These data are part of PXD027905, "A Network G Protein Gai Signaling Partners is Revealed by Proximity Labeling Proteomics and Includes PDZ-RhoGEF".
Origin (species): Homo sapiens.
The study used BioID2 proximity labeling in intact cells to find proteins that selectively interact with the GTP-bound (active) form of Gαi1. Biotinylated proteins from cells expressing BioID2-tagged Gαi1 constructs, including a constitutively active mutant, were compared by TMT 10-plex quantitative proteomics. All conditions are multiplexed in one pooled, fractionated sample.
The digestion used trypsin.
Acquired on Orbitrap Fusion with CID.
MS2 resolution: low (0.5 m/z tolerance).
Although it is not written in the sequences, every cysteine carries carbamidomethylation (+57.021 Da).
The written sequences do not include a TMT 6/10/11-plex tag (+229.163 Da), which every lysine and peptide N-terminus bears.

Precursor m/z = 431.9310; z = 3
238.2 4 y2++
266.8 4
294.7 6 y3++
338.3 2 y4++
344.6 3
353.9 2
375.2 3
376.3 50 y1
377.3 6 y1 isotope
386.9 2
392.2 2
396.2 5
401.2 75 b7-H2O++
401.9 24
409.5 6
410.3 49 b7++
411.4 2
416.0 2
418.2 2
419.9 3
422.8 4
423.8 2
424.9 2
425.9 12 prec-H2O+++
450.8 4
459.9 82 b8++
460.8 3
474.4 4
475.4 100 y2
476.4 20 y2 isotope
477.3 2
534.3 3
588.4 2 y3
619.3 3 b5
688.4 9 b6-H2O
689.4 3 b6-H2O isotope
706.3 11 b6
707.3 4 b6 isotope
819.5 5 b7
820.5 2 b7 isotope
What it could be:
- GSSSASIVK (prob. 99%)
Mods: only the fixed ones
Molecular formula: C50[13C]8H102N12[15N]2O18
Calculated monoisotopic mass: 1292.7706 Da
Share of listed intensity explained: 84%
Cleavages seen: 4 of 8
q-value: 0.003
Protein match: Desmoglein-2 (DSG2, Q14126)
Protein positions: 698-706
Precursor neutral mass: 1292.771 Da
Stretches of unproven order: G1-A5